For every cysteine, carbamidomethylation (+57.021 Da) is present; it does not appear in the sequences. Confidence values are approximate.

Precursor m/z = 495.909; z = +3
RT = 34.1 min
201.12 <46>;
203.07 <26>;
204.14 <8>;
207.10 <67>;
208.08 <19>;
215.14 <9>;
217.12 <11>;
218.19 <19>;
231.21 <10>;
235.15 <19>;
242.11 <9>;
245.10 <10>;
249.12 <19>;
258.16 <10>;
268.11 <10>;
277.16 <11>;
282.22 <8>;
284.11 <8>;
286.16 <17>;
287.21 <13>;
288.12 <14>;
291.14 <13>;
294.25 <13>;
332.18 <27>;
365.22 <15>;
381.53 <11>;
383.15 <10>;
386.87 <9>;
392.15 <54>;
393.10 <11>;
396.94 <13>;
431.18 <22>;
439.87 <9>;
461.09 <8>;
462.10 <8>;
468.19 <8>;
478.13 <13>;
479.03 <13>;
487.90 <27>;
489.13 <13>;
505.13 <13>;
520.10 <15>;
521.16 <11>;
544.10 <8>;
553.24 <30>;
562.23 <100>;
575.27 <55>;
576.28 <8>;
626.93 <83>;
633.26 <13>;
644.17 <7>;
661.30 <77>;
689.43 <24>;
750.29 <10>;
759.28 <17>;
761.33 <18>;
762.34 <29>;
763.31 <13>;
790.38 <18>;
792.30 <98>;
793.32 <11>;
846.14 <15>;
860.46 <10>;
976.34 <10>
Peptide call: AYFEDVGALGCRK, good
Modified residues: only the fixed ones
Molecular formula: C65H100N18O20S
Theoretical neutral mass: 1484.7082 Da
Bonds covered: 6 of 12
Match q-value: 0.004
Source protein: Cysteine--tRNA ligase (cysS, Q06752)
Residues: 96-108
Organism: Bacillus subtilis
Precursor neutral mass: 1484.705 Da
Stretches of unproven order: A1-Y2, F3-D5, G10-K13
Labelled peaks:
207.10,a2+
217.12,b2-H2O+
235.15,b2+
286.16,y2-NH3+
381.53,y7++
392.15,b7++
520.10,y4+
633.26,y5+
661.30,b12-H2O++
761.33,y7+
860.46,y8+

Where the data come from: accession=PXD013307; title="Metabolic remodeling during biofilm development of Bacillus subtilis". Source organism: Bacillus subtilis subsp. subtilis NCIB 3610 = ATCC 6051 = DSM 10. Recorded for this sample: strain: NCIB 3610; material: pellicle biofilm cells; time: 28 h. Peptides were generated by digestion with trypsin. Note that fragmentation was by HCD. Fragment masses are of low resolution, good to about 0.5 m/z.